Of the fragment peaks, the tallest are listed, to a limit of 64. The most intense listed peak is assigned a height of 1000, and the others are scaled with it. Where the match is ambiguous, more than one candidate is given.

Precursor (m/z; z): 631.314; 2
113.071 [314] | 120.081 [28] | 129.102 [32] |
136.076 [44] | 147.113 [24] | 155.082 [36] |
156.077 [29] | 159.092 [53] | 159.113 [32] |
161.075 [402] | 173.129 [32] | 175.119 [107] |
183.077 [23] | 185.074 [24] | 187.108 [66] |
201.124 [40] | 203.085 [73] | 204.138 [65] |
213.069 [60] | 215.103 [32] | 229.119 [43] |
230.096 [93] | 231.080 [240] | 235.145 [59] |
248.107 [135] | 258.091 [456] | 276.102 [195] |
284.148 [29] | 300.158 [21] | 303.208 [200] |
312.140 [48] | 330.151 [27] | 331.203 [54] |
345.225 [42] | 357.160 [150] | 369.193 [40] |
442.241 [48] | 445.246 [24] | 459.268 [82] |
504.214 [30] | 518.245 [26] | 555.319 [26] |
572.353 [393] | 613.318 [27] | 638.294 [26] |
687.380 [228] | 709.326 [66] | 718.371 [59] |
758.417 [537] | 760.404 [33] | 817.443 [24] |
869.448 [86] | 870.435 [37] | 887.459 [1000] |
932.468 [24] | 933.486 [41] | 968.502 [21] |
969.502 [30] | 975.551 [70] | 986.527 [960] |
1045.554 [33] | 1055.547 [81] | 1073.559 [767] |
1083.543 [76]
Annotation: [(175.119, "y1"), (345.225, "y3"), (459.268, "y4"), (572.353, "y5"), (687.380, "y6"), (758.417, "y7"), (887.459, "y8"), (986.527, "y9"), (1073.559, "y10"), (276.102, "b2"), (504.214, "b4"), (442.241, "y4-NH3"), (869.448, "y8-H2O"), (870.435, "y8-NH3"), (969.502, "y9-NH3"), (1055.547, "y10-H2O"), (258.091, "b2-H2O"), (357.160, "b3-H2O"), (161.075, "a1"), (248.107, "a2"), (159.113, "internal SV-CO"), (187.108, "internal SV"), (201.124, "internal VE-CO"), (229.119, "internal VE"), (300.158, "internal VEA")]
What it could be:
  (cam)-MSVEADINGLR | high
Intensity explained: 73%
Bonds covered: 9 of 10
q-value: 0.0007
Measured neutral mass: 1260.613 Da
Residues whose order the peaks leave open: G9-L10

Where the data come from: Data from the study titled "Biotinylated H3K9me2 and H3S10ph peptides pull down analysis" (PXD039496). Sample organism: Mus musculus. Mouse spermatogonial stem cells were differentiated in vitro for 48 h by co-culture with testicular somatic cells, and lysates were used for pull-down with biotinylated histone H3 peptides. Unmodified H3, H3K9me2 and H3S10ph peptide baits (three replicates each) were compared to identify modification-specific binding proteins. The sample: strain: EGFP-SSC cell line; material: spermatogonial stem cell lysate; time: 48 h differentiation co-culture; extract: biotin-streptavidin peptide pull-down, on-bead digest. Peptides were generated by digestion with trypsin. The instrument was Orbitrap Fusion Lumos. Peaks come from MaxQuant's processed lists, in which most multiply charged fragments are given as 1+.